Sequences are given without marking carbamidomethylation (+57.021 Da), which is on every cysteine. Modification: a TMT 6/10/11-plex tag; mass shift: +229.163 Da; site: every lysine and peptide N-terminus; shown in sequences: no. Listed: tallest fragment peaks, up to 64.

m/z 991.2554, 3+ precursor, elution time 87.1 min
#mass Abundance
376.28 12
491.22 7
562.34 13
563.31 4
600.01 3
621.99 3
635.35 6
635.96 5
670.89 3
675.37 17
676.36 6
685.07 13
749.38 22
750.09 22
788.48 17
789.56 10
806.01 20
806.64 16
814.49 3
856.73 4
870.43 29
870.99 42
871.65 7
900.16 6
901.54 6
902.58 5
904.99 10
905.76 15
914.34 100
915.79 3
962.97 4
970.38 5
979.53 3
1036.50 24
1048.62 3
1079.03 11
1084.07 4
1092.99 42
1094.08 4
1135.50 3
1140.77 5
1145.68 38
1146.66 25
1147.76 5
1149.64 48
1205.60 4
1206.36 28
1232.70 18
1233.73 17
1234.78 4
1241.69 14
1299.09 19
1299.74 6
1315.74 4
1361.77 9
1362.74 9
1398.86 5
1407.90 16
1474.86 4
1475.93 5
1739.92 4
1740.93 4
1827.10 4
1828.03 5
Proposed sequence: INKPETGAVELESPFILLADK, probability 0.99
Modified residues: only the fixed ones
Chemical formula: C128[13C]12H230N27[15N]3O39
Matched intensity: 71%
Backbone bonds with an ion: 16 of 20
Protein match: Chaperonin GroEL (groEL, P0A6F7)
Residues: 205-225
Organism: Escherichia coli
Residues the ladder does not order: N2-K3, P4-G7
What each peak is: 376.28 y1, 491.22 y2, 562.34 y3, 563.31 y3 13C, 600.01 b7^2+, 635.35 b8^2+, 675.37 y4, 676.36 y4 13C, 685.07 b9^2+, 749.38 b10^2+, 788.48 y5, 789.56 y5 13C, 806.01 b11^2+, 814.49 b3, 870.99 b12^2+, 901.54 y6, 904.99 b13-18^2+, 914.34 b13^2+, 1036.50 b15^2+, 1048.62 y7, 1092.99 b16^2+, 1145.68 y8, 1146.66 y8 13C, 1149.64 b17^2+, 1205.60 b18^2+, 1232.70 y9, 1241.69 a8 or b19^2+, 1299.09 b20^2+, 1315.74 y20^2+, 1361.77 y10, 1362.74 y10 13C, 1474.86 y11, 1739.92 b12, 1740.93 b12 13C, 1827.10 b13, 1828.03 b13 13C

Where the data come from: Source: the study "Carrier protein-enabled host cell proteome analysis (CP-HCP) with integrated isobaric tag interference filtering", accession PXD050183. Material from Escherichia coli was analysed. Recorded for this sample: strain: DH5-alpha; material: cell lysate digest; medium: LB broth. The digest was prepared with trypsin. Instrument: Orbitrap Fusion; fragmentation: CID. MS2 resolution: low (0.5 m/z tolerance).